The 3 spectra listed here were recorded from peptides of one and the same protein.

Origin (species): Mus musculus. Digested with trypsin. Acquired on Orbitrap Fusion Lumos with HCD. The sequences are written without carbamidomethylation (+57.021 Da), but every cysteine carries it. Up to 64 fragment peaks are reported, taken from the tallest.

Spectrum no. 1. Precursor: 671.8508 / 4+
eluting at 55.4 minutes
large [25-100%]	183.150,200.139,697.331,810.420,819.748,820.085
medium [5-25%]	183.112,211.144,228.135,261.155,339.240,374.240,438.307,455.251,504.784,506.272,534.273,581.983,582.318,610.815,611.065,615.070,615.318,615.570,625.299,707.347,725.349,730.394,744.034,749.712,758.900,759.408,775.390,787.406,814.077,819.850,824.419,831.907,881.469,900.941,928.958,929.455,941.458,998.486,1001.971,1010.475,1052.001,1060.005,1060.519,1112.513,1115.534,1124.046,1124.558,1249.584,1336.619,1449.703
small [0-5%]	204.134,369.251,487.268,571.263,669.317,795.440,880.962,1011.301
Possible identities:
1. NLPIKVYGHNVISHNGMIYCLGGK - almost certain
Fragment ions: 183.150 int LP-CO, 200.139 a2+, 204.134 y2+, 211.144 int LP, 228.135 b2+, 261.155 y3+, 339.240 int PIK, 374.240 y4+, 438.307 int PIKV, 534.273 y5+, 581.983 b16+++, 582.318 b16+++ isotope, 615.070 y22++++, 615.318 y22++++ isotope, 615.570 y22++++ 2nd isotope, 625.299 y11++, 697.331 y6+, 725.349 y13++, 749.712 y20+++, 787.406 y21+++, 810.420 y7+, 819.748 y22+++, 820.085 y22+++ isotope, 831.907 y15++, 928.958 y17++, 929.455 y17++ isotope, 941.458 y8+, 998.486 y9+, 1001.971 y18-NH3++, 1010.475 y18++, 1060.005 y19++, 1112.513 y10+, 1115.534 y20-NH3++, 1124.046 y20++, 1249.584 y11+, 1336.619 y12+, 1449.703 y13+

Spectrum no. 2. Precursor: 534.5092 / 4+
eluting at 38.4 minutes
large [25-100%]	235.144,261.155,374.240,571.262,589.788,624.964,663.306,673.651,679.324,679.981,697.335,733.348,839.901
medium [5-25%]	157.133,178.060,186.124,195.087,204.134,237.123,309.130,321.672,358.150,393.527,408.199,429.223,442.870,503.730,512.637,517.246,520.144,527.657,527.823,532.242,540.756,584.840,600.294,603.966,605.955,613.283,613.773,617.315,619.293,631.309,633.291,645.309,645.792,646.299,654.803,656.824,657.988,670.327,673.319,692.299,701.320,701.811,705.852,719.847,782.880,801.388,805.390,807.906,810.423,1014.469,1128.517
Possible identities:
1. VYGHNVISHNGM[Oxidation]IYCLGGK - almost certain
Fragment ions: 186.124 y2-H2O+, 195.087 int GH, 204.134 y2+, 235.144 a2+, 261.155 y3+, 309.130 int GHN, 358.150 int YGH, 374.240 y4+, 393.527 b11+++, 408.199 int GHNV, 517.246 y5-NH3+, 571.262 b5+, 589.788 b11++, 605.955 y16+++, 624.964 y17+++, 633.291 y11++, 663.306 b12++, 670.327 b6+, 679.324 y18+++, 697.335 y6+, 719.847 b13++, 733.348 y13++, 782.880 y14++, 801.388 b14++, 807.906 y15-CH4SO++, 810.423 y7+, 839.901 y15++, 1014.469 y9+, 1128.517 y10+

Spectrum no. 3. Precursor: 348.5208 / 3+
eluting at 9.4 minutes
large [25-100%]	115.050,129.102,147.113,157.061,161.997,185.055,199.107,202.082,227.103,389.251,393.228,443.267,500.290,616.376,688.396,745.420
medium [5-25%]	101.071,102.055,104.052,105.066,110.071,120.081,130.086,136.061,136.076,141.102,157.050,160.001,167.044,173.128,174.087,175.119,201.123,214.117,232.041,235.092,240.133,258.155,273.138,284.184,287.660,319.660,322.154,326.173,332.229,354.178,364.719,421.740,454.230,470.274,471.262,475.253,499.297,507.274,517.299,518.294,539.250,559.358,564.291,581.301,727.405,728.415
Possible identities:
1. SNPEVQK[GG]K - almost certain
Fragment ions: 101.071 Imm-Q, 102.055 Imm-E, 129.102 y1-H2O+, 130.086 y1-NH3+, 147.113 y1+, 174.087 a2+, 185.055 b2-NH3+, 202.082 b2+, 326.173 int PEV, 389.251 y2+, 421.740 y6++, 454.230 int PEVQ, 470.274 int VQK[GG], 499.297 y3-H2O+, 616.376 y4+, 727.405 y5-H2O+, 745.420 y5+

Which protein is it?
Kelch-like protein 41 (Klhl41, A2AUC9).

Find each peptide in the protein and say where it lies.
SNPEVQKK (244-251), NLPIKVYGHNVISHNGMIYCLGGK (432-455), VYGHNVISHNGMIYCLGGK (437-455).

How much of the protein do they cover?
32 of 606 residues, which is 5%.